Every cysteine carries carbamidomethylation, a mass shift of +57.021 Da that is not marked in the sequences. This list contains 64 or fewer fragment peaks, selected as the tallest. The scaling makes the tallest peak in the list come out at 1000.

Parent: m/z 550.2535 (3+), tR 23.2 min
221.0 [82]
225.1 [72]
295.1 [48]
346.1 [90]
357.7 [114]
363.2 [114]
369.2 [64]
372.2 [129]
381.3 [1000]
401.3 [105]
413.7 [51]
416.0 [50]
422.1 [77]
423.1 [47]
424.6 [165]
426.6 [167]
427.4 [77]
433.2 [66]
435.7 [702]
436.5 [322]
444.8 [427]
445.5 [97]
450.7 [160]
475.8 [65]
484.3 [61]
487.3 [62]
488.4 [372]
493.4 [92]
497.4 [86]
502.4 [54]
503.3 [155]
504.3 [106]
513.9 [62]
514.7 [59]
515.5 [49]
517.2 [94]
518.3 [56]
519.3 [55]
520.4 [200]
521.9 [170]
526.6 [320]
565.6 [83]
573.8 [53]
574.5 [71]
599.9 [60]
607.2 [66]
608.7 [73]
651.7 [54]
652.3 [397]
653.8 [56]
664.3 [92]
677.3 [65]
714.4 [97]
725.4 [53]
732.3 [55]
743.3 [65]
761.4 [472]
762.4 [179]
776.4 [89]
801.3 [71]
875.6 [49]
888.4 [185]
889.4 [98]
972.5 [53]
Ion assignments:
- y9^2, 381.3
- b9-H2O^2, 435.7
- y9, 761.4
- b9^2, 444.8
- b14^2, 652.3
- y6, 520.4
- b9, 888.4
- y9 M+1, 762.4
- b11^2, 521.9
- y10^2, 424.6
- b4, 503.3
- y9-H2O^2, 372.2
- b7^2, 357.7
- b8^2, 401.3
- b9 M+1, 889.4
- b7, 714.4
- b10^2, 493.4
- y8, 664.3
- y4, 346.1
- b13^2, 608.7
- b8, 801.3
- y5, 433.2
- y7, 607.2
- y9-H2O, 743.3
- b10-H2O^2, 484.3
- y15^2, 653.8
- y14^2, 573.8
Possible identities:
- RSVCPGGSSPGSSSGGGR - 99%
PTMs: only the fixed ones | Calculated monoisotopic mass: 1647.7383 Da | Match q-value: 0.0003 | Protein: Ankyrin repeat domain-containing protein SOWAHC (SOWAHC, Q53LP3) | Residues: 218-235 | Protein's organism: Homo sapiens | Precursor neutral mass: 1647.739 Da | Residues whose order the peaks leave open: R1-V3, P5-G7, G15-R18

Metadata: The sample was prepared from Homo sapiens. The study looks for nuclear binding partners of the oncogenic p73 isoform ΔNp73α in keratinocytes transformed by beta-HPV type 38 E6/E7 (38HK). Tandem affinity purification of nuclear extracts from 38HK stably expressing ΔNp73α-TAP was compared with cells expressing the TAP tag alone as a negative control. Sample details: strain: 38HK (HPV38 E6/E7-transformed keratinocytes); material: nuclear protein extract; extract: tandem affinity purification (IgG then calmodulin). The enzyme used for digestion was trypsin. The fragmentation method was CID, and the measurements were made on LTQ Orbitrap Elite. Expect fragment mass errors of up to 0.5 m/z.